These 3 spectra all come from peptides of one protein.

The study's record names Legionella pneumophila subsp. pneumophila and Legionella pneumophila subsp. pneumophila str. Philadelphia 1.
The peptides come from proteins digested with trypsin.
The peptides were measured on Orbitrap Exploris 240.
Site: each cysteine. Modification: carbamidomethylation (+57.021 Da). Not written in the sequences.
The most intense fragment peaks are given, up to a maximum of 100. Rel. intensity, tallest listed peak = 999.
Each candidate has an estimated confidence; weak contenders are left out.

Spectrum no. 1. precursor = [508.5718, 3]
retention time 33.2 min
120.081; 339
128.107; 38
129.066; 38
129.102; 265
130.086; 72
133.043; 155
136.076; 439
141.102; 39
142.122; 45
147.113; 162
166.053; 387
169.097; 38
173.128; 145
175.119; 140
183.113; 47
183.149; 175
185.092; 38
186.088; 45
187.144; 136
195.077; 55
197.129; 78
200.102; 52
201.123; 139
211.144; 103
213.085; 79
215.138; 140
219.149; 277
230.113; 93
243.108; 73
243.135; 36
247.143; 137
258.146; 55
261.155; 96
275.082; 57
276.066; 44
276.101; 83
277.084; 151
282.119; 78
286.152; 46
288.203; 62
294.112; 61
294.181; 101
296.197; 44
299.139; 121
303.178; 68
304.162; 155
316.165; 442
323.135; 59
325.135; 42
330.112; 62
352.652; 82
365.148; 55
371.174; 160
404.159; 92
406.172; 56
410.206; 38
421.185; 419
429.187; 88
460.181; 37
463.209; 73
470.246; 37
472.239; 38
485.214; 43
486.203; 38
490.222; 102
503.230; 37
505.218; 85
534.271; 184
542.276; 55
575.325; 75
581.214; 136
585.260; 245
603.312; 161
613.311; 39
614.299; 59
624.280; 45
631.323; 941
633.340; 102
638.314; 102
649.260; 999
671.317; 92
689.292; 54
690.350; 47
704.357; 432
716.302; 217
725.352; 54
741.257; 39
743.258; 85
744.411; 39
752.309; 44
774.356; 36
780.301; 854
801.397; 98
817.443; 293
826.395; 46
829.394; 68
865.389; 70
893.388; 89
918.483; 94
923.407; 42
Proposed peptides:
1) M[Oxidation]RTEDMLPICNK 0.99
Explained peaks:
- 129.102: y1-H2O
- 130.086: y1-NH3
- 133.043: C(cam) immonium
- 147.113: y1
- 261.155: y2
- 316.165: y5++
- 325.135: b5++
- 371.174: int PIC
- 404.159: y3-NH3
- 421.185: y3
- 485.214: int PICN
- 534.271: y4
- 585.260: b5-CH4SO
- 614.299: y5-NH3
- 631.323: y5
- 649.260: b5
- 716.302: b6-CH4SO
- 744.411: y6
- 752.309: a6
- 780.301: b6
- 865.389: a7
- 893.388: b7

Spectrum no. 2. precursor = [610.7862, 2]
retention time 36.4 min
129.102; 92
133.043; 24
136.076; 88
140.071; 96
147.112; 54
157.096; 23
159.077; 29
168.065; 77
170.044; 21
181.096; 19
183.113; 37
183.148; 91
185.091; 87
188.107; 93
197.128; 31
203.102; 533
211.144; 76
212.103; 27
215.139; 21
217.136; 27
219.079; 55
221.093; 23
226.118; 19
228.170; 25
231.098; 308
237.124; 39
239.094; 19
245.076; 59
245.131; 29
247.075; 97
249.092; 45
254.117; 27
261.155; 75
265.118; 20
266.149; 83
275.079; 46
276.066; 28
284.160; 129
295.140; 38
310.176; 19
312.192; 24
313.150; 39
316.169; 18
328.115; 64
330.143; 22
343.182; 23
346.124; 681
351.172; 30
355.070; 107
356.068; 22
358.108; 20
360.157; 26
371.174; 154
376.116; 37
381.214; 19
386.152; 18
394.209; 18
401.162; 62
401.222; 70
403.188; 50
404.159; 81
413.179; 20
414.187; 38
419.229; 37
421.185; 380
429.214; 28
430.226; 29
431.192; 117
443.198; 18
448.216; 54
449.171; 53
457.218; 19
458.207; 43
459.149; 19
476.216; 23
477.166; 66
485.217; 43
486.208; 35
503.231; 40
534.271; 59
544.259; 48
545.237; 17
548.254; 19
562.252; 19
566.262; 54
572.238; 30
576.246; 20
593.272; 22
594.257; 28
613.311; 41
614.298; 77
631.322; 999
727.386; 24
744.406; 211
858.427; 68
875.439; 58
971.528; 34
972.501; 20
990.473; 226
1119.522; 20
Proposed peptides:
1) TEDMLPICNK 0.99
Explained peaks:
- 129.102: y1-H2O
- 133.043: C(cam) immonium
- 147.112: y1
- 183.148: int LP-CO
- 203.102: a2
- 211.144: int LP
- 217.136: int ML-CO
- 219.079: int DM-CO
- 231.098: b2
- 245.076: int ED
- 245.131: int ML
- 247.075: int DM
- 261.155: y2
- 275.079: int CN
- 316.169: y5++
- 328.115: b3-H2O
- 346.124: b3
- 358.108: int EDM-H2O
- 360.157: int DML
- 371.174: int PIC
- 376.116: int EDM
- 404.159: y3-NH3
- 421.185: y3
- 449.171: a4
- 459.149: b4-H2O
- 477.166: b4
- 485.217: int PICN
- 534.271: y4
- 572.238: b5-H2O
- 614.298: y5-NH3
- 631.322: y5
- 727.386: y6-NH3
- 744.406: y6
- 858.427: y7-NH3
- 875.439: y7
- 990.473: y8
- 1119.522: y9

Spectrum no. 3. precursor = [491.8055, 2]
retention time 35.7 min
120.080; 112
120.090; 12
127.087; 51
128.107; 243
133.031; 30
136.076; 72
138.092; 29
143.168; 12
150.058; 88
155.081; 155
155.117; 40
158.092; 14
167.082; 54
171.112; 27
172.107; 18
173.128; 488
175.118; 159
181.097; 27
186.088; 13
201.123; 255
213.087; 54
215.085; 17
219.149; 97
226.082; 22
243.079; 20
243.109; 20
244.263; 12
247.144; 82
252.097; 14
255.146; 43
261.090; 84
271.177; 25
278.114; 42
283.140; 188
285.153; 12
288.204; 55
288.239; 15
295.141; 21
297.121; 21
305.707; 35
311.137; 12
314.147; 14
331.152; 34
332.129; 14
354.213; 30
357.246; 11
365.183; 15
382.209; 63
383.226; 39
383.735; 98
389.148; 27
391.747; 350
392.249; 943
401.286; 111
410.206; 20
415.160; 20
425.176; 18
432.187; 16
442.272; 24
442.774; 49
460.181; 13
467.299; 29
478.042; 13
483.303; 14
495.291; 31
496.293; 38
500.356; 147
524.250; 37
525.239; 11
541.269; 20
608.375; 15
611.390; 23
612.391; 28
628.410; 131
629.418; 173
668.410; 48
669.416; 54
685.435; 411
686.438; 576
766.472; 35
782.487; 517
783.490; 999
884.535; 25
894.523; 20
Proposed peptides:
1) VTPGQVLIR 0.99
Explained peaks:
- 158.092: y1-NH3
- 173.128: a2
- 175.118: y1
- 201.123: b2
- 271.177: y2-NH3
- 283.140: int PGQ
- 285.153: int GQV
- 288.204: y2
- 382.209: int PGQV
- 391.747: y7++
- 401.286: y3
- 442.272: y8++
- 495.291: int PGQVL
- 500.356: y4
- 608.375: int PGQVLI
- 611.390: y5-NH3
- 628.410: y5
- 668.410: y6-NH3
- 685.435: y6
- 782.487: y7

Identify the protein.
Oxaloacetate decarboxylase alpha subunit (lpg0466, Q5ZYA6, Legionella pneumophila).

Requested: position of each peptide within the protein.
MRTEDMLPICNK (29-40), TEDMLPICNK (31-40), VTPGQVLIR (590-598).

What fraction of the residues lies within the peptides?
They account for 21 of the protein's 602 residues (3%).